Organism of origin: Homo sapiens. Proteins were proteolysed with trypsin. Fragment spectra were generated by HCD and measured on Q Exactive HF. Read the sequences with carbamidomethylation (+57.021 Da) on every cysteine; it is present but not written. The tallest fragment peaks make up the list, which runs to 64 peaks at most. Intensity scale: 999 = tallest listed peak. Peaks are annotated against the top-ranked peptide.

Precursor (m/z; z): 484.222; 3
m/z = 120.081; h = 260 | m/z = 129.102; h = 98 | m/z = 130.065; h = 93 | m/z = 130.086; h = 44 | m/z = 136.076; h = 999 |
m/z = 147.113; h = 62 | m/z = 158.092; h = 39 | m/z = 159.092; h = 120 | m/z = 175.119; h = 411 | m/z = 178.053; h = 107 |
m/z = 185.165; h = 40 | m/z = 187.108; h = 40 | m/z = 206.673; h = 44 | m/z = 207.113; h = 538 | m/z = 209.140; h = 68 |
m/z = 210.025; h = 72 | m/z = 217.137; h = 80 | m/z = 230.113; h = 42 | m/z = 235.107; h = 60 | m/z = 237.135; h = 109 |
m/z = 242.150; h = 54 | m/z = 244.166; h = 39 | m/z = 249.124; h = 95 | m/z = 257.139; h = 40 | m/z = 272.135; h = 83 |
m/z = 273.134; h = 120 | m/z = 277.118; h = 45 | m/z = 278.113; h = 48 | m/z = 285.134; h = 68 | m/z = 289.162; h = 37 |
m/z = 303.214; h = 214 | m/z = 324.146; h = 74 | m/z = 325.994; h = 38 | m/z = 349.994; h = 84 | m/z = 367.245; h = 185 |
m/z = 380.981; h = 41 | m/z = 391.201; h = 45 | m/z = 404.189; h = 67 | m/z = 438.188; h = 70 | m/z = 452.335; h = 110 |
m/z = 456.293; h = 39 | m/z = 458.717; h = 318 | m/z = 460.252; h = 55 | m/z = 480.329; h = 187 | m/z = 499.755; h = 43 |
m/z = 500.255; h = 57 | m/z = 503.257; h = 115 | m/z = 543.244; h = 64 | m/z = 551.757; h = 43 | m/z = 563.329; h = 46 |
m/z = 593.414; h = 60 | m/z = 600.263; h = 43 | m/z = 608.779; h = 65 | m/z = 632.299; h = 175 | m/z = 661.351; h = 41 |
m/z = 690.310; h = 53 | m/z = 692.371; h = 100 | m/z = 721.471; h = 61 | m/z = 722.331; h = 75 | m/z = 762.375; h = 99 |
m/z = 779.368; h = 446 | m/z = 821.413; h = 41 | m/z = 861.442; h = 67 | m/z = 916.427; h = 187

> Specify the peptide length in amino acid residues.
Peptide length = 11 residues.

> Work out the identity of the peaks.
175.119 = y1 | 404.189 = y3 | 503.257 = y4 | 632.299 = y5 | 779.368 = y6 | 916.427 = y7 | 458.717 = y7++ | 551.757 = y8++ | 608.779 = y9++ | 690.310 = y10++ | 235.107 = b2 | 158.092 = y1-NH3 | 272.135 = y2-H2O | 543.244 = y8-NH3++ | 600.263 = y9-NH3++ | 207.113 = a2 | 249.124 = internal FE-CO | 257.139 = internal HF-CO | 277.118 = internal FE | 278.113 = internal YN | 285.134 = internal HF | 324.146 = internal WH | 438.188 = internal NWH | 120.081 = immonium F | 136.076 = immonium Y | 159.092 = immonium W

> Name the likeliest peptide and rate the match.
AYNWHFEVNDR
Estimated probability: 99%
Also possible: none in contention